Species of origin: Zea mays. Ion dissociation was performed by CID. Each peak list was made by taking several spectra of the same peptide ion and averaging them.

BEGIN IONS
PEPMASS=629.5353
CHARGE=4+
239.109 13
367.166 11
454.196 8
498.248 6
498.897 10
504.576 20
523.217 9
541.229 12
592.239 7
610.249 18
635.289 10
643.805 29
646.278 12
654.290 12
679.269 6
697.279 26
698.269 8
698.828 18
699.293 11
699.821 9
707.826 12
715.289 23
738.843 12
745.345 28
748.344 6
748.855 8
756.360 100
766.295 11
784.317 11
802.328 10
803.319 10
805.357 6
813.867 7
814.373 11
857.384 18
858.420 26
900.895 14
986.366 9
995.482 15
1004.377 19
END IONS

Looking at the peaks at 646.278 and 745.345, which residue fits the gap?
Difference 99.067, in line with valine (V) (residue mass 99.068).

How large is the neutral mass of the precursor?
2514.112 Da, which is the difference m/z − 1.00728 multiplied by 4.

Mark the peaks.
y5 646.28
y6 745.35
y7 858.42
y8 995.48
y8++ 498.25
y10++ 643.81
y11++ 707.83
y12++ 756.36
y12+++ 504.58
y13++ 813.87
y14++ 857.38
y15++ 900.90
y21+++ 805.36
b2 239.11
b3 367.17
b4 454.20
b5 541.23
b7 715.29
b8 802.33
b10 1004.38
y10-NH3++ 635.29
y11-H2O++ 698.83
b5-H2O 523.22
b6-H2O 610.25
b7-H2O 697.28
b7-NH3 698.27
b8-H2O 784.32
b10-H2O 986.37
internal PQYQH 654.29
b8 13C 803.32
y13++ 13C 814.37

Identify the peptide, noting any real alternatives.
THQSSSSSSDPQYQHLVNNQDR
Match probability: 0.99

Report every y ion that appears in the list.
y5, y6, y7, y8, y10, y11, y12, y13, y14, y15 and y21.

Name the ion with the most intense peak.
The peak at m/z 756.360 is the ion y12++, which here means the last 12 residues (PQYQHLVNNQDR), charge 2+.

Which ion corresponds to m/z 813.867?
The peak at m/z 813.867 comes from y13++, that is, the last 13 residues (DPQYQHLVNNQDR), charge 2+.

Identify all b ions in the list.
b2, b3, b4, b5, b7, b8 and b10.